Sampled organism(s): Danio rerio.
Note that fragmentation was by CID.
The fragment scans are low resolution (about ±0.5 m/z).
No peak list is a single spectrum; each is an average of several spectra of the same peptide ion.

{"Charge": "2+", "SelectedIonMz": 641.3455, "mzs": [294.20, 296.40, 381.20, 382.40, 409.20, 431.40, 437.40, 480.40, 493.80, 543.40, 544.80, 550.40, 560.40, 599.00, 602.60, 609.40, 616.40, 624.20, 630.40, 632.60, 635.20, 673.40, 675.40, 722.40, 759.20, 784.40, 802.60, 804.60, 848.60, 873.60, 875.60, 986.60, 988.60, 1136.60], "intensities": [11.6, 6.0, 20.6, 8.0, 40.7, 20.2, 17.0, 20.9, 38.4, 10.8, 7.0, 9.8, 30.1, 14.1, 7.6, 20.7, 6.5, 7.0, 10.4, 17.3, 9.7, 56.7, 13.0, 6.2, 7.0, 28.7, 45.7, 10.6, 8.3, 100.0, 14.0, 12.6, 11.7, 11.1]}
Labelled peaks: y2 294.20 | y3 431.40 | y4 560.40 | y5 673.40 | y6 802.60 | y7 873.60 | y7^2 437.40 | y8 986.60 | y8^2 493.80 | y9^2 550.40 | b3 296.40 | b4 409.20 | b5 480.40 | b6 609.40 | b7 722.40 | b9 988.60 | y4-NH3 543.40 | y6-H2O 784.40 | p-H2O^2 632.60
Candidates:
1. E(pyro)AIIAEIEHFK, probability 99%
Modified residues: cyclisation to pyroglutamate on E1 | Elemental formula: C60H92N14O17 | Calculated monoisotopic mass: 1280.6765 Da | Bond coverage: 8 of 10